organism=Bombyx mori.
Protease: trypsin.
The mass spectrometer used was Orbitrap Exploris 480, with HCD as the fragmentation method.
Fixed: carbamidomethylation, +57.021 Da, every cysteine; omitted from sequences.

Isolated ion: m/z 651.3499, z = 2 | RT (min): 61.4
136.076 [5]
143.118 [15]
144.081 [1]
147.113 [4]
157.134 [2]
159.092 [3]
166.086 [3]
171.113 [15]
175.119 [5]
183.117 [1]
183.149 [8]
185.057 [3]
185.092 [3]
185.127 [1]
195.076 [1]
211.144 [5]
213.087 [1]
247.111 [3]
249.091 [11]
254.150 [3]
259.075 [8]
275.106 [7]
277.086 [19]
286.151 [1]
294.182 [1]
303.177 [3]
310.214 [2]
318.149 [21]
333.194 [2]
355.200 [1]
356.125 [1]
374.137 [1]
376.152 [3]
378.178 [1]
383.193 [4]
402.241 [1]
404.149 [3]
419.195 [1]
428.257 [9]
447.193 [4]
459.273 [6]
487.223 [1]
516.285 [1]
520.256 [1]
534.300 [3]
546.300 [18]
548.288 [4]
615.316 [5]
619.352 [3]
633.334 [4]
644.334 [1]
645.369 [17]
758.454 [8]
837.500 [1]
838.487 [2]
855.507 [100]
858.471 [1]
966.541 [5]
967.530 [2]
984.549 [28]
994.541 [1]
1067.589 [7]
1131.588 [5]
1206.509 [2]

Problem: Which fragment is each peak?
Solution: y1+ = 175.119, y3+ = 303.177, y5+ = 459.273, y6+ = 546.300, y7+ = 645.369, y8+ = 758.454, y9+ = 855.507, y9++ = 428.257, y10+ = 984.549, y11+ = 1131.588, b2+ = 171.113, b3+ = 318.149, b4+ = 447.193, y3-NH3+ = 286.151, y9-H2O+ = 837.500, y9-NH3+ = 838.487, y10-H2O+ = 966.541, y10-NH3+ = 967.530, y11-CH4SO+ = 1067.589, b3-CH4SO+ = 254.150, b4-CH4SO+ = 383.193, a2+ = 143.118, a4+ = 419.195, precursor-CH4SO++ = 619.352, internal PI-CO = 183.149, internal PI = 211.144, internal VM[+15.9949] = 247.111, internal M[+15.9949]E-CO = 249.091, internal M[+15.9949]E-H2O = 259.075, internal M[+15.9949]E = 277.086, internal PIV = 310.214, internal M[+15.9949]EP-H2O = 356.125, internal M[+15.9949]EP = 374.137, internal VM[+15.9949]E = 376.152, internal M[+15.9949]EPI = 487.223

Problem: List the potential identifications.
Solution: AVM[+15.9949]EPIVSGVGAR 99%

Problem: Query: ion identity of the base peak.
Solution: The peak at m/z 855.507 comes from y9+, that is, the last 9 residues (PIVSGVGAR), charge 1+.